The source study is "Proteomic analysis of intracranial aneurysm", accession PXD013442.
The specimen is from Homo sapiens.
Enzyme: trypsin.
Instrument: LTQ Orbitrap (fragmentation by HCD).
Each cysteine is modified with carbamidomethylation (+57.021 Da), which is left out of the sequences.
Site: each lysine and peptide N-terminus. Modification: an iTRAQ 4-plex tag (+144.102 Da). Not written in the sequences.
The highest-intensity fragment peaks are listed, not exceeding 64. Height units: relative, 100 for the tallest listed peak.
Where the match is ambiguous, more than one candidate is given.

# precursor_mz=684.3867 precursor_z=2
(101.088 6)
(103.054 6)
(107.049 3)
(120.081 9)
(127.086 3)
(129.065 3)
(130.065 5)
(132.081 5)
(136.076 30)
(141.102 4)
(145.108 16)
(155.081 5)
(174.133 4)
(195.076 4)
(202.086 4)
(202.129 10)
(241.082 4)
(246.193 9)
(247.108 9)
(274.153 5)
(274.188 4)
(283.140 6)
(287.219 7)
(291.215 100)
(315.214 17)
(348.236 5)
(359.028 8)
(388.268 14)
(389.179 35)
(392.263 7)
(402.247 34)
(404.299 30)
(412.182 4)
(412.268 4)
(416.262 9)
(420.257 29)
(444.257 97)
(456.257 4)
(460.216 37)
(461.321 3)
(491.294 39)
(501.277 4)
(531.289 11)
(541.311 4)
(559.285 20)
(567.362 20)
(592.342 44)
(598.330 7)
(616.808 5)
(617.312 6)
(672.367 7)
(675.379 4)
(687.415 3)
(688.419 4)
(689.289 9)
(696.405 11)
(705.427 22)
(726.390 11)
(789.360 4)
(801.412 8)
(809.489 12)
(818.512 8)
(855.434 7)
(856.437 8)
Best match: EDAVLEYLK
How sure: confident, 99%
Modifications: only the fixed ones | Formula: C57[13C]6H102N12[15N]2O19 | Calculated monoisotopic mass: 1366.7588 Da | Precursor error: +0.1 ppm | Matched intensity: 40% | Bond coverage: 8 of 8 | Protein match: Moesin (MSN, P26038) | Location: 185-193 | Observed mass: 1366.759 Da
Explained peaks:
(101.088 6) unknown
(103.054 6) unknown
(107.049 3) unknown
(120.081 9) unknown
(127.086 3) unknown
(129.065 3) unknown
(130.065 5) unknown
(132.081 5) unknown
(136.076 30) Y immonium
(141.102 4) unknown
(145.108 16) intact tag
(155.081 5) unknown
(174.133 4) unknown
(195.076 4) unknown
(202.086 4) unknown
(202.129 10) unknown
(241.082 4) unknown
(246.193 9) unknown
(247.108 9) unknown
(274.153 5) b1
(274.188 4) y1-NH3
(283.140 6) unknown
(287.219 7) unknown
(291.215 100) y1
(315.214 17) unknown
(348.236 5) unknown
(359.028 8) unknown
(388.268 14) unknown
(389.179 35) b2
(392.263 7) unknown
(402.247 34) unknown
(404.299 30) y2
(412.182 4) unknown
(412.268 4) unknown
(416.262 9) unknown
(420.257 29) unknown
(444.257 97) unknown
(456.257 4) unknown
(460.216 37) b3
(461.321 3) unknown
(491.294 39) unknown
(501.277 4) unknown
(531.289 11) a4
(541.311 4) unknown
(559.285 20) b4
(567.362 20) y3
(592.342 44) unknown
(598.330 7) unknown
(616.808 5) unknown
(617.312 6) unknown
(672.367 7) b5
(675.379 4) parent-H2O²⁺
(687.415 3) unknown
(688.419 4) unknown
(689.289 9) unknown
(696.405 11) y4
(705.427 22) unknown
(726.390 11) unknown
(789.360 4) unknown
(801.412 8) b6
(809.489 12) y5
(818.512 8) unknown
(855.434 7) unknown
(856.437 8) unknown